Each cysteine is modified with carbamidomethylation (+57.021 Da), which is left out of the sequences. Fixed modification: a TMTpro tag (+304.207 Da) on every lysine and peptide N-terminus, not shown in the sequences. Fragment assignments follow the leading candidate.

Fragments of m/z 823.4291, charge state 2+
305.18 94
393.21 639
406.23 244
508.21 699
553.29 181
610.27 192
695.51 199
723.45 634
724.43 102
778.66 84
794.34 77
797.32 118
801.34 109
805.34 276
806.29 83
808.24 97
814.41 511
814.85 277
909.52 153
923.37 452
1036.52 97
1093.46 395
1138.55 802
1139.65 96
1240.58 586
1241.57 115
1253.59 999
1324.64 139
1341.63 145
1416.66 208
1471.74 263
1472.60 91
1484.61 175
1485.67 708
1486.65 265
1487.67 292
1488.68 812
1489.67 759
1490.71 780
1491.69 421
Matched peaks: 393.21 [y3 +AFR]; 508.21 [y4 +D]; 923.37 [y8]; 1036.52 [y9 +I]; 1093.46 [y10 +G]; 1240.58 [y11 +F]; 406.23 [b1 +T]; 553.29 [b2 +F]; 610.27 [b3 +G]; 723.45 [b4 +I]; 909.52 [b6 +VS]; 1138.55 [b8 +ND]; 1253.59 [b9 +D]; 1324.64 [b10 +A]; 1471.74 [b11 +F]; 305.18 [y2-NH3]; 695.51 [a4]; 794.34 [a5]; 814.41 [precursor-H2O²⁺]; 724.43 [b4 13C]; 1139.65 [b8 13C]; 1241.57 [y11 13C]; 1472.60 [b11 13C]
Peptide: TFGIVSNDDAFR 99%
PTMs: only the fixed ones
Theoretical neutral mass: 1644.8432 Da
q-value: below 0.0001
Observed mass: 1644.844 Da

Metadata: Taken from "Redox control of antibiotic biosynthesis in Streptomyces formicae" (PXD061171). Organism(s): Streptomyces formicae. Recorded for this sample: material: whole-cell biomass; medium: SFM agar; time: 5 days growth. Protein digestion was performed with trypsin. Setup: Orbitrap Eclipse, CID. Fragment masses are of low resolution, good to about 0.5 m/z.